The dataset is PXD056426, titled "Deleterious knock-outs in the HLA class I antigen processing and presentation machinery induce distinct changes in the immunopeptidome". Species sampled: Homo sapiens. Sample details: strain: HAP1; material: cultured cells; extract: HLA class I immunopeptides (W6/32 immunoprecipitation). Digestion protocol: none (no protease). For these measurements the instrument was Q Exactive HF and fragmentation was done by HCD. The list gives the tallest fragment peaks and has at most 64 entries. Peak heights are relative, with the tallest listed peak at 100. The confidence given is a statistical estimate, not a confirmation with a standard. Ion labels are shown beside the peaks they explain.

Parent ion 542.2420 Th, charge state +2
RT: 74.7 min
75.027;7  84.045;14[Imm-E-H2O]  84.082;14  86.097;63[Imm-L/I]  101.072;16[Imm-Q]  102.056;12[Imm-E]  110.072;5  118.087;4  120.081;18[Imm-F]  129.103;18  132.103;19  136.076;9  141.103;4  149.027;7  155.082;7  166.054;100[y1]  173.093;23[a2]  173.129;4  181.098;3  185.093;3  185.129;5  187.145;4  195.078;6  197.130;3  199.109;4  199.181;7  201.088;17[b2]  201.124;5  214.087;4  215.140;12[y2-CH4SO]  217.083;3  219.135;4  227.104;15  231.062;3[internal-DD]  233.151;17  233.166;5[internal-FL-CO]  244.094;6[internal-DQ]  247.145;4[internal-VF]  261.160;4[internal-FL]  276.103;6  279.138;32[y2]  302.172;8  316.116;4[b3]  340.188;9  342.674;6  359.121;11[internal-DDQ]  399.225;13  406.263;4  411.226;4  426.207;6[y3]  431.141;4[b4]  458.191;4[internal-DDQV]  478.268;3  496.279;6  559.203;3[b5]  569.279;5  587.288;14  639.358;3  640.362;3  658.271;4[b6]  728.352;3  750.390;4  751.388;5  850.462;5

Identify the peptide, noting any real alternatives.
AEDDQVFLM[Oxidation] (confidence 99%)

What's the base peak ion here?
The signal at m/z 166.054 is annotated y1: the last residue (M), charge 1+.

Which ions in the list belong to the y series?
y1, y2 and y3.

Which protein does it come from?
Cytoplasmic dynein 1 light intermediate chain 1 (DYNC1LI1, Q9Y6G9), residues 369 to 377.

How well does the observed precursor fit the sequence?
The mass error is +9.6 ppm, as the calculated m/z is 542.2368.